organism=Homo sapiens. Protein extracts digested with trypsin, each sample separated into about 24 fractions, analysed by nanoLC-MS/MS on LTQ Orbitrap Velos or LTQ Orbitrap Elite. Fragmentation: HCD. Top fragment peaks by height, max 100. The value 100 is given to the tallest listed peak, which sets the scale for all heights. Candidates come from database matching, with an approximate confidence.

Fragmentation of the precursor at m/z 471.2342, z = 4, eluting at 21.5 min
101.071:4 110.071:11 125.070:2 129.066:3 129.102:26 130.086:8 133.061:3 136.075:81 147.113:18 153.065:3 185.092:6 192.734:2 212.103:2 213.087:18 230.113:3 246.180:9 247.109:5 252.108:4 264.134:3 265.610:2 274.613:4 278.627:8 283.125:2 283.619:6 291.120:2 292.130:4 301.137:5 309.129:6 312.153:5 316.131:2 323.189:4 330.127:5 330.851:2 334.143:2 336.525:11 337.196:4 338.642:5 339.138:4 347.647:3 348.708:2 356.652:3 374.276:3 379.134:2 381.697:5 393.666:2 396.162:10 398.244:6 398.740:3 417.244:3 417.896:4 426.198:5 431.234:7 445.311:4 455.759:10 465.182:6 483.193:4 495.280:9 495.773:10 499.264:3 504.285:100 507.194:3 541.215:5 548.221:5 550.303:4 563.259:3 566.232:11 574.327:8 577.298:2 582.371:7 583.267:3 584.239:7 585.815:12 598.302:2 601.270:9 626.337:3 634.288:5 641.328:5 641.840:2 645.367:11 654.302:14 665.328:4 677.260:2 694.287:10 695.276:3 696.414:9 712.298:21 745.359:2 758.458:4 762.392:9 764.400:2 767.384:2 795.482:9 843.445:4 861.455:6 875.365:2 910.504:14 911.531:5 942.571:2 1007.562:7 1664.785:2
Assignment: GNHSSTQYPDVNHAKVK (confidence 0.99)
Calculated monoisotopic mass: 1880.9129 Da | Matched intensity: 73% | From protein: Malate dehydrogenase, cytoplasmic (MDH1, P40925) | Residues: 185-201 | Residues the ladder does not order: G1-H3
Fragment matches:
| m/z | ion |
|---|---|
| 101.071 | imm(Q) |
| 110.071 | imm(H) |
| 129.102 | y1-H2O+ |
| 130.086 | y1-NH3+ |
| 136.075 | imm(Y) |
| 147.113 | y1+ |
| 185.092 | int PD-CO |
| 212.103 | int TQ-H2O |
| 213.087 | int PD |
| 230.113 | int TQ |
| 246.180 | y2+ |
| 252.108 | int NH |
| 264.134 | int QY-CO |
| 283.619 | b6-H2O++ |
| 291.120 | b3-H2O+ |
| 292.130 | int QY |
| 309.129 | b3+ |
| 312.153 | int PDV |
| 336.525 | y9+++ |
| 337.196 | int HAK |
| 339.138 | int NHS |
| 347.647 | b7-H2O++ |
| 348.708 | y6++ |
| 356.652 | b7++ |
| 374.276 | y3+ |
| 379.134 | b4-NH3+ |
| 396.162 | b4+ |
| 398.244 | y7++ |
| 426.198 | int PDVN |
| 445.311 | y4+ |
| 455.759 | y8++ |
| 465.182 | b5-H2O+ |
| 483.193 | b5+ |
| 495.280 | y9-H2O++ |
| 495.773 | y9-NH3++ |
| 504.285 | y9++ |
| 563.259 | int PDVNH |
| 566.232 | b6-H2O+ |
| 577.298 | y10-NH3++ |
| 582.371 | y5+ |
| 584.239 | b6+ |
| 585.815 | y10++ |
| 634.288 | int PDVNHA |
| 641.328 | y11-NH3++ |
| 694.287 | b7-H2O+ |
| 695.276 | b7-NH3+ |
| 696.414 | y6+ |
| 712.298 | b7+ |
| 795.482 | y7+ |
| 875.365 | b8+ |
| 910.504 | y8+ |
| 1007.562 | y9+ |